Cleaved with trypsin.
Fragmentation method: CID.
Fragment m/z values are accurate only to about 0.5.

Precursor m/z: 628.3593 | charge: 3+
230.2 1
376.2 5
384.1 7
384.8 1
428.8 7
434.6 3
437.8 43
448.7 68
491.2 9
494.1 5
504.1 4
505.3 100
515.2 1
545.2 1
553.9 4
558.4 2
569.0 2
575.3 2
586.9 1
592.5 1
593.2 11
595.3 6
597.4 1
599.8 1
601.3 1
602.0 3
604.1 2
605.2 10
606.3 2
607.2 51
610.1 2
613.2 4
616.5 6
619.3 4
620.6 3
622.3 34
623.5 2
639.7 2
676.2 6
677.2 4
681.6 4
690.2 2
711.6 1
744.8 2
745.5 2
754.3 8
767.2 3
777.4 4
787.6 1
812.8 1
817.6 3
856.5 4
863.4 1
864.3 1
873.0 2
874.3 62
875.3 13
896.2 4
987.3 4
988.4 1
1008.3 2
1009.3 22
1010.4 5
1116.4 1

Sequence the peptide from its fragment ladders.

The precursor appears at m/z 628.3593 with charge 3+; its neutral mass is 1882.056 Da.

We read the y series from the C-terminus, starting from water plus a proton (19.018):
y1 376.2: +357.2 = K(+229.16)
y2 504.1: +127.9 = Q
y3 605.2: +101.1 = T
y4 676.2: +71.0 = A
y5 777.4: +101.2 = T
y6 874.3: +96.9 = P
y7 987.3: +113.0 = L/I
Delta mass, final y ion to intact peptide (MH+): 895.8 = an unread stretch

b ladder, starting at 1.007 for a proton, read from the N-terminus:
b 767.2: +766.2 = an unread stretch
b 896.2: +129.0 = E
b 1009.3: +113.1 = L/I

Putting the steps together: [766.2]ELPTATQK[+229.1629]. This is not a full sequence. L stands for leucine or isoleucine, which have the same mass.

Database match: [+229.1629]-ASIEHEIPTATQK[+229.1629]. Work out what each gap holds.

[+229.1629]-ASIEH weighs 766.418, for the gap of 766.2.
Whole peptide: calculated 1882.057 Da, measured 1882.056.

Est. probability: 0.99
Fragment annotation: b7^2+ at 505.3; b6^2+ at 448.7; y6 at 874.3; y6^2+ at 437.8; p-H2O^3+ at 622.3; b7 at 1009.3; y6 isotope at 875.3; y3 at 605.2; b12^2+ at 754.3; b5^2+ at 384.1; y4 at 676.2; y1 at 376.2; y7^2+ at 494.1; b7 isotope at 1010.4; y5 at 777.4; b6 at 896.2; y2 at 504.1; y4 isotope at 677.2; y7 at 987.3; b8^2+ at 553.9; b5 at 767.2; b9^2+ at 604.1; y3 isotope at 606.3; y7 isotope at 988.4